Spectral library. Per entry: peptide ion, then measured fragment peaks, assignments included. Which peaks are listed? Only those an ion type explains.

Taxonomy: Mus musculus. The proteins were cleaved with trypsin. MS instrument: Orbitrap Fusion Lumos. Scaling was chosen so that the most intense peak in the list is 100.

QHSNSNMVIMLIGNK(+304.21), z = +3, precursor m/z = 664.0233
-----
110.071  86 [immonium H]
217.136  7 [internal IM-CO]
245.131  7 [internal IM]
305.214  50 [cleaved tag]
400.160  15 [b7²⁺]
449.694  15 [b8²⁺]
451.319  100 [y1]
548.337  7 [y2-NH3]
565.362  30 [y2]
605.357  9 [y3-NH3]
622.383  91 [y3]
650.263  8 [b6-H2O]
651.247  13 [b6-NH3]
668.273  21 [b6]
735.466  27 [y4]
781.303  12 [b7-H2O]
782.287  46 [b7-NH3]
799.313  50 [b7]
848.551  8 [y5]
880.371  22 [b8-H2O]
881.355  25 [b8-NH3]
898.381  66 [b8]
993.454  14 [b9-H2O]
994.440  16 [b9-NH3]
1011.465  26 [b9]
1125.478  7 [b10-NH3]
1142.505  12 [b10]
-----
Conf.: firm